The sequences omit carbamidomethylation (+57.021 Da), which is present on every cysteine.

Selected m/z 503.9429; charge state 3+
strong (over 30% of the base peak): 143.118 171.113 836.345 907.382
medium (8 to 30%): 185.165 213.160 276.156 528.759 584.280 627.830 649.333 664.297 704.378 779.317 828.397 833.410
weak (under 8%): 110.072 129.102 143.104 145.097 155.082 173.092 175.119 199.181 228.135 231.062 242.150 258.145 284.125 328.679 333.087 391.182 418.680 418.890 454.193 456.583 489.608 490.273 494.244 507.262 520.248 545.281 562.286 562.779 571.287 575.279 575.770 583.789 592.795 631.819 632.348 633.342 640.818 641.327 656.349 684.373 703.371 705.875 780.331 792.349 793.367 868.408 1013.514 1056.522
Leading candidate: VLLQGK(carb)GDSEHKR - leaning
Peak labels: 110.072: imm. H, 175.119: y1, 185.165: a2, 213.160: b2, 276.156: y4-H2O^2, 328.679: y5^2, 520.248: y9-NH3^2, 528.759: y9^2, 583.789: y10-H2O^2, 584.280: y10-NH3^2, 592.795: y10^2, 640.818: y11-NH3^2, 649.333: y11^2, 656.349: y5, 705.875: y12^2, 828.397: y7, 1056.522: y9

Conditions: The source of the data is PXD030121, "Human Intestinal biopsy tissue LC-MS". Taxonomy: Homo sapiens. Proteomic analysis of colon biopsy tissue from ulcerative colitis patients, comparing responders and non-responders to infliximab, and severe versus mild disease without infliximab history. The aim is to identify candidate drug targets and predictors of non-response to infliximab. Conditions of this sample: material: colon biopsy tissue; clinical group: severe ulcerative colitis; treatment: none (no infliximab history). Enzyme: trypsin. The instrument was Orbitrap Exploris 480, and the fragmentation method was HCD.